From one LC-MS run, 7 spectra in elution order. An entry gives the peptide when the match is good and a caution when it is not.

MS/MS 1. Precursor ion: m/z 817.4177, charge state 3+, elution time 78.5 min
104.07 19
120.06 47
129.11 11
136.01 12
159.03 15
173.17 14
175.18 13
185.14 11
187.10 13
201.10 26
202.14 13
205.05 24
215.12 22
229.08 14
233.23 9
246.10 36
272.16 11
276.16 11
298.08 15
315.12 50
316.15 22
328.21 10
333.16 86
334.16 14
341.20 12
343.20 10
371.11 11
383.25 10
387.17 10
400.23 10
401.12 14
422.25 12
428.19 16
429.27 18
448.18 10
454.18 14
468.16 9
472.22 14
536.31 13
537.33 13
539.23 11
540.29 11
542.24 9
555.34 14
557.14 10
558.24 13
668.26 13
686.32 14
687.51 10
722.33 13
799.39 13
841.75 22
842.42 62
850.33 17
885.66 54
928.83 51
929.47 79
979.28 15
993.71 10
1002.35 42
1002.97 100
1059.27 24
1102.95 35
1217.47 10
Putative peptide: MNSLFSSPVLRPC(+57.02)QALLSDTGR selected as M+1
P(correct): 98%
Alternative assignments: none
Fragment ions:
104.07 19 imm. M
120.06 47 imm. F
129.11 11 unknown
136.01 12 unknown
159.03 15 unknown
173.17 14 unknown
175.18 13 y1
185.14 11 unknown
187.10 13 unknown
201.10 26 unknown
202.14 13 unknown
205.05 24 unknown
215.12 22 y2-NH3
229.08 14 b2-NH3
233.23 9 unknown
246.10 36 b2
272.16 11 unknown
276.16 11 unknown
298.08 15 unknown
315.12 50 b3-H2O or y3-H2O
316.15 22 unknown
328.21 10 unknown
333.16 86 y3 or b3
334.16 14 unknown
341.20 12 unknown
343.20 10 unknown
371.11 11 unknown
383.25 10 unknown
387.17 10 unknown
400.23 10 unknown
401.12 14 unknown
422.25 12 unknown
428.19 16 b4-H2O
429.27 18 b4-NH3
448.18 10 y4
454.18 14 unknown
468.16 9 unknown
472.22 14 unknown
536.31 13 unknown
537.33 13 unknown
539.23 11 unknown
540.29 11 unknown
542.24 9 unknown
555.34 14 unknown
557.14 10 unknown
558.24 13 unknown
668.26 13 unknown
686.32 14 unknown
687.51 10 unknown
722.33 13 unknown
799.39 13 unknown
841.75 22 unknown
842.42 62 y15 2+
850.33 17 unknown
885.66 54 y16 2+
928.83 51 unknown
929.47 79 y17 2+
979.28 15 unknown
993.71 10 unknown
1002.35 42 unknown
1002.97 100 y18 2+
1059.27 24 y19 2+ or b19 2+
1102.95 35 y20 2+
1217.47 10 y11

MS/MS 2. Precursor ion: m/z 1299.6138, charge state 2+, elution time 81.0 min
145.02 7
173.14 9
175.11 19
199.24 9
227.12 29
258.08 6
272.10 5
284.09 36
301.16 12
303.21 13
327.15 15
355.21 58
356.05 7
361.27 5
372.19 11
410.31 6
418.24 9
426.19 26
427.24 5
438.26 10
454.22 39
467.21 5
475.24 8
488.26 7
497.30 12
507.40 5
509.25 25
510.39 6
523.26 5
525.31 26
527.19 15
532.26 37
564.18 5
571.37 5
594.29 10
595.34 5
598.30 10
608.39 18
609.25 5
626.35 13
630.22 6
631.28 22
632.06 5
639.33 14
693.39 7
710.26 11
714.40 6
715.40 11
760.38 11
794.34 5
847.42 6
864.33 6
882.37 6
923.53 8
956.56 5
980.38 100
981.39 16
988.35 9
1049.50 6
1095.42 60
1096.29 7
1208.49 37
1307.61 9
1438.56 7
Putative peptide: TAPEGAVANAYDMVIN(+0.98)GYEVGGGSVR
P(correct): 98%
Alternative assignments: none
Fragment ions:
145.02 7 a2
173.14 9 b2
175.11 19 y1
199.24 9 unknown
227.12 29 unknown
258.08 6 unknown
272.10 5 unknown
284.09 36 unknown
301.16 12 unknown
303.21 13 unknown
327.15 15 unknown
355.21 58 unknown
356.05 7 unknown
361.27 5 y3
372.19 11 unknown
410.31 6 unknown
418.24 9 y4
426.19 26 unknown
427.24 5 unknown
438.26 10 b5-H2O
454.22 39 unknown
467.21 5 unknown
475.24 8 y5
488.26 7 unknown
497.30 12 unknown
507.40 5 unknown
509.25 25 b6-H2O
510.39 6 b6-H2O 13C
523.26 5 unknown
525.31 26 unknown
527.19 15 b6
532.26 37 y6
564.18 5 unknown
571.37 5 unknown
594.29 10 unknown
595.34 5 unknown
598.30 10 a7
608.39 18 b7-H2O
609.25 5 unknown
626.35 13 b7
630.22 6 unknown
631.28 22 y7
632.06 5 unknown
639.33 14 unknown
693.39 7 unknown
710.26 11 unknown
714.40 6 unknown
715.40 11 unknown
760.38 11 y8
794.34 5 b9-NH3
847.42 6 unknown
864.33 6 b10-H2O
882.37 6 b10
923.53 8 y9
956.56 5 unknown
980.38 100 y10
981.39 16 y10 13C
988.35 9 unknown
1049.50 6 unknown
1095.42 60 y11
1096.29 7 y11 13C
1208.49 37 y12
1307.61 9 y13
1438.56 7 y14

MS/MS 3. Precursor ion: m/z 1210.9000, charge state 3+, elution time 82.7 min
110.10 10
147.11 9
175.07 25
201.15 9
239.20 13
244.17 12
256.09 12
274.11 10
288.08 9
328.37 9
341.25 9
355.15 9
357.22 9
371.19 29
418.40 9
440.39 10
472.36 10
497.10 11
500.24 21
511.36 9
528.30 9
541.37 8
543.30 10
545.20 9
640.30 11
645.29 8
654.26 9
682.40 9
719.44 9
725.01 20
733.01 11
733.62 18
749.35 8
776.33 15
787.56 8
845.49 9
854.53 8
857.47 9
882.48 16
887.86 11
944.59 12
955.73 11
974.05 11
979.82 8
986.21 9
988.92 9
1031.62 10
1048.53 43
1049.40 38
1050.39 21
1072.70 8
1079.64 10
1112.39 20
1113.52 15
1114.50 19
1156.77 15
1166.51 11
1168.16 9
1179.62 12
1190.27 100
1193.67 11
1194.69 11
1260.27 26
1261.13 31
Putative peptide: VRDEFETFFHRPQTLALGVC(+57.02)N(+0.98)GC(+57.02)QM(+15.99)MSNLR
P(correct): 85%
Alternative assignments: none
Fragment ions:
110.10 10 imm. H
147.11 9 unknown
175.07 25 y1
201.15 9 unknown
239.20 13 unknown
244.17 12 unknown
256.09 12 b2
274.11 10 unknown
288.08 9 y2
328.37 9 unknown
341.25 9 unknown
355.15 9 unknown
357.22 9 unknown
371.19 29 b3
418.40 9 unknown
440.39 10 unknown
472.36 10 unknown
497.10 11 unknown
500.24 21 b4
511.36 9 unknown
528.30 9 y8 2+
541.37 8 unknown
543.30 10 unknown
545.20 9 unknown
640.30 11 unknown
645.29 8 unknown
654.26 9 unknown
682.40 9 unknown
719.44 9 unknown
725.01 20 unknown
733.01 11 b11 2+
733.62 18 unknown
749.35 8 y6-H2O
776.33 15 b6
787.56 8 unknown
845.49 9 b13 2+
854.53 8 unknown
857.47 9 unknown
882.48 16 unknown
887.86 11 unknown
944.59 12 unknown
955.73 11 b24 3+
974.05 11 unknown
979.82 8 unknown
986.21 9 unknown
988.92 9 unknown
1031.62 10 unknown
1048.53 43 b26 3+
1049.40 38 unknown
1050.39 21 unknown
1072.70 8 unknown
1079.64 10 unknown
1112.39 20 y9
1113.52 15 y9 13C
1114.50 19 unknown
1156.77 15 unknown
1166.51 11 unknown
1168.16 9 unknown
1179.62 12 unknown
1190.27 100 unknown
1193.67 11 b20-H2O 2+
1194.69 11 unknown
1260.27 26 b21 2+
1261.13 31 unknown

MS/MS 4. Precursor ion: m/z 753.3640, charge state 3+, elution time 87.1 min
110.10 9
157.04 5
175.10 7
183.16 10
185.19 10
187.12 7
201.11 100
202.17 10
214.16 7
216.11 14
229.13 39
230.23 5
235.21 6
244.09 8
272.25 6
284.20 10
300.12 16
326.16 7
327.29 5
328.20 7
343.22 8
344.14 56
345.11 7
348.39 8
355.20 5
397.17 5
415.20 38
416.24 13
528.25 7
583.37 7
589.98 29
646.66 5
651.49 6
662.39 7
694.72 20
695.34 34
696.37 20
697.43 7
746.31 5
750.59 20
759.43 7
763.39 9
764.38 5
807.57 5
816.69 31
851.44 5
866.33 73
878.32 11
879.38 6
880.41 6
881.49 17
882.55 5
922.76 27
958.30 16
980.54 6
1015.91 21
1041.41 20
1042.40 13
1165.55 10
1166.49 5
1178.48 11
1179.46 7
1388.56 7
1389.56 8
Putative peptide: DLDAIVNEPLHYDW(+31.99)EQLR
P(correct): 85%
Alternative assignments: none
Fragment ions:
110.10 9 imm. H
157.04 5 y1-H2O
175.10 7 y1
183.16 10 unknown
185.19 10 unknown
187.12 7 unknown
201.11 100 a2
202.17 10 unknown
214.16 7 unknown
216.11 14 unknown
229.13 39 b2
230.23 5 unknown
235.21 6 unknown
244.09 8 unknown
272.25 6 unknown
284.20 10 unknown
300.12 16 unknown
326.16 7 b3-H2O
327.29 5 unknown
328.20 7 unknown
343.22 8 unknown
344.14 56 b3
345.11 7 unknown
348.39 8 unknown
355.20 5 unknown
397.17 5 b4-H2O
415.20 38 b4
416.24 13 y3
528.25 7 b5
583.37 7 unknown
589.98 29 y8 2+
646.66 5 unknown
651.49 6 unknown
662.39 7 unknown
694.72 20 y10 2+
695.34 34 unknown
696.37 20 unknown
697.43 7 unknown
746.31 5 y5-NH3
750.59 20 unknown
759.43 7 y11 2+
763.39 9 y5
764.38 5 y5 13C
807.57 5 unknown
816.69 31 y12 2+
851.44 5 unknown
866.33 73 y13 2+
878.32 11 y6
879.38 6 y6 13C
880.41 6 unknown
881.49 17 unknown
882.55 5 unknown
922.76 27 y14 2+
958.30 16 y15 2+
980.54 6 unknown
1015.91 21 y16 2+
1041.41 20 y7
1042.40 13 unknown
1165.55 10 unknown
1166.49 5 unknown
1178.48 11 y8
1179.46 7 y8 13C
1388.56 7 y10
1389.56 8 y10 13C

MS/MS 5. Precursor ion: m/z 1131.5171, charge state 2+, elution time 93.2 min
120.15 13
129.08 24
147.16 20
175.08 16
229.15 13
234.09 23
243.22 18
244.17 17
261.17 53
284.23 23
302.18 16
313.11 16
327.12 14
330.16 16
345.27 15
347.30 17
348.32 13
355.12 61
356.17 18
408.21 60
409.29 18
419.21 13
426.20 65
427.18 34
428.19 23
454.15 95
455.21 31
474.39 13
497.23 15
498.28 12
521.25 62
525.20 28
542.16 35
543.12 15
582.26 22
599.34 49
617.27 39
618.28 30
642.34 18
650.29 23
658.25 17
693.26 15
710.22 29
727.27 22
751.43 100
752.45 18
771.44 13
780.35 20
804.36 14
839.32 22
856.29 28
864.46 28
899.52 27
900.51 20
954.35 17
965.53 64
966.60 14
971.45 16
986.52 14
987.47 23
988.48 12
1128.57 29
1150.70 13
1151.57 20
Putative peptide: ET(-18.01)TNNGQEDYYTITELFNK
P(correct): 35%
Alternative assignments: ETT(-18.01)NNGQEDYYTITELFNK, 35%; E(-18.01)TTNNGQEDYYTITELFNK, 15%; ETTNNGQED(-18.01)YYTITELFNK, 5%
Fragment ions (best match):
120.15 13 imm. F
129.08 24 y1-H2O
147.16 20 y1
175.08 16 unknown
229.15 13 unknown
234.09 23 unknown
243.22 18 y2-H2O
244.17 17 unknown
261.17 53 y2
284.23 23 unknown
302.18 16 unknown
313.11 16 unknown
327.12 14 unknown
330.16 16 unknown
345.27 15 unknown
347.30 17 unknown
348.32 13 unknown
355.12 61 unknown
356.17 18 unknown
408.21 60 y3
409.29 18 y3 13C
419.21 13 unknown
426.20 65 unknown
427.18 34 unknown
428.19 23 b4
454.15 95 unknown
455.21 31 unknown
474.39 13 unknown
497.23 15 unknown
498.28 12 unknown
521.25 62 y4
525.20 28 b5-NH3
542.16 35 b5
543.12 15 b5 13C
582.26 22 b6-NH3
599.34 49 b6
617.27 39 unknown
618.28 30 unknown
642.34 18 unknown
650.29 23 y5
658.25 17 unknown
693.26 15 unknown
710.22 29 b7-NH3
727.27 22 b7
751.43 100 y6
752.45 18 y6 13C
771.44 13 unknown
780.35 20 unknown
804.36 14 unknown
839.32 22 b8-NH3
856.29 28 b8
864.46 28 y7
899.52 27 unknown
900.51 20 unknown
954.35 17 b9-NH3
965.53 64 y8
966.60 14 y8 13C
971.45 16 b9
986.52 14 unknown
987.47 23 unknown
988.48 12 unknown
1128.57 29 y9
1150.70 13 unknown
1151.57 20 unknown

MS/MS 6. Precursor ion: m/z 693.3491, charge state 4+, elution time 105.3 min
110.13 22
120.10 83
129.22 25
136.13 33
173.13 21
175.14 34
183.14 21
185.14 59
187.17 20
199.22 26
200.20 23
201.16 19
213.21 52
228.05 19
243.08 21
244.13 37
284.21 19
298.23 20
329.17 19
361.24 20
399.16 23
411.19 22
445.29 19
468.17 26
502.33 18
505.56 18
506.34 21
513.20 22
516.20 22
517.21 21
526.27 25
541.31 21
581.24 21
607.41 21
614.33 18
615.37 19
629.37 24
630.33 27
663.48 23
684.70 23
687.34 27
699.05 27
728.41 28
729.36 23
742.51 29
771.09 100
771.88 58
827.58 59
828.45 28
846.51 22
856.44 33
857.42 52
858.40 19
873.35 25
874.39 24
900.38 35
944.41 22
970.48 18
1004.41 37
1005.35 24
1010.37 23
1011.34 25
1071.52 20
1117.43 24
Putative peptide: ELSHFAN(+0.98)GFLIGSALMAHDDLNAAVR
P(correct): 90%
Alternative assignments: none
Fragment ions:
110.13 22 imm. H
120.10 83 imm. F
129.22 25 unknown
136.13 33 unknown
173.13 21 y3 2+
175.14 34 y1
183.14 21 unknown
185.14 59 unknown
187.17 20 unknown
199.22 26 unknown
200.20 23 unknown
201.16 19 unknown
213.21 52 unknown
228.05 19 unknown
243.08 21 b2
244.13 37 unknown
284.21 19 unknown
298.23 20 unknown
329.17 19 unknown
361.24 20 unknown
399.16 23 y4-NH3
411.19 22 unknown
445.29 19 unknown
468.17 26 unknown
502.33 18 unknown
505.56 18 unknown
506.34 21 unknown
513.20 22 y5-NH3
516.20 22 unknown
517.21 21 unknown
526.27 25 unknown
541.31 21 y10 2+
581.24 21 unknown
607.41 21 unknown
614.33 18 b5
615.37 19 unknown
629.37 24 unknown
630.33 27 unknown
663.48 23 y12 2+
684.70 23 unknown
687.34 27 unknown
699.05 27 y13 2+
728.41 28 unknown
729.36 23 unknown
742.51 29 y14 2+
771.09 100 y15 2+
771.88 58 unknown
827.58 59 y16 2+
828.45 28 unknown
846.51 22 unknown
856.44 33 y8-NH3
857.42 52 b8
858.40 19 b8 13C
873.35 25 y8
874.39 24 unknown
900.38 35 unknown
944.41 22 unknown
970.48 18 unknown
1004.41 37 b9
1005.35 24 b9 13C
1010.37 23 y9
1011.34 25 unknown
1071.52 20 unknown
1117.43 24 b10

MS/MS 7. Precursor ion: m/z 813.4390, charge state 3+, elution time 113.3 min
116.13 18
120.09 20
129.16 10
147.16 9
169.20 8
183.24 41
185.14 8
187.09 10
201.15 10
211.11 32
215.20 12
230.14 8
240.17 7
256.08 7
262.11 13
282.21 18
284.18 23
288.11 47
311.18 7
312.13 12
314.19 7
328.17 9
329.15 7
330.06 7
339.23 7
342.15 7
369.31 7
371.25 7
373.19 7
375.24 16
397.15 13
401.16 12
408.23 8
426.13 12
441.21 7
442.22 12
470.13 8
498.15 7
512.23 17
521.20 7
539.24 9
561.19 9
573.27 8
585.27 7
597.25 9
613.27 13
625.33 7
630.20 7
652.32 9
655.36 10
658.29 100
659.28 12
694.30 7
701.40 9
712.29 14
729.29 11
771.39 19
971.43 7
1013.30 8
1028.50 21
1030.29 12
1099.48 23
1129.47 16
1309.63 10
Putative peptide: SGE(+14.02)LPVDNFGVPLAGSLIPWIDK
P(correct): 85%
Alternative assignments: none
Fragment ions:
116.13 18 unknown
120.09 20 imm. F
129.16 10 unknown
147.16 9 y1
169.20 8 unknown
183.24 41 unknown
185.14 8 unknown
187.09 10 unknown
201.15 10 b4 2+
211.11 32 unknown
215.20 12 unknown
230.14 8 unknown
240.17 7 unknown
256.08 7 unknown
262.11 13 y2
282.21 18 unknown
284.18 23 unknown
288.11 47 b3
311.18 7 unknown
312.13 12 unknown
314.19 7 unknown
328.17 9 unknown
329.15 7 unknown
330.06 7 unknown
339.23 7 unknown
342.15 7 unknown
369.31 7 unknown
371.25 7 unknown
373.19 7 a4
375.24 16 y3
397.15 13 unknown
401.16 12 b4
408.23 8 unknown
426.13 12 unknown
441.21 7 unknown
442.22 12 unknown
470.13 8 a5
498.15 7 b5
512.23 17 unknown
521.20 7 unknown
539.24 9 unknown
561.19 9 y4
573.27 8 unknown
585.27 7 unknown
597.25 9 b6
613.27 13 unknown
625.33 7 unknown
630.20 7 unknown
652.32 9 unknown
655.36 10 y12 2+
658.29 100 y5
659.28 12 y5 13C
694.30 7 b7-H2O
701.40 9 unknown
712.29 14 b7
729.29 11 unknown
771.39 19 y6
971.43 7 unknown
1013.30 8 unknown
1028.50 21 y9
1030.29 12 b10
1099.48 23 y10
1129.47 16 b11
1309.63 10 y12

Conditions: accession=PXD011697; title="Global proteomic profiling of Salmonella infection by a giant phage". Biological source: Salmonella phage SPN3US. Conditions of this sample: material: cells; medium: M9CA medium with glucose. The proteins underwent trypsin digestion. Instrument = Orbitrap Fusion Lumos. Fragments were measured at unit resolution, so match them within 0.5 m/z.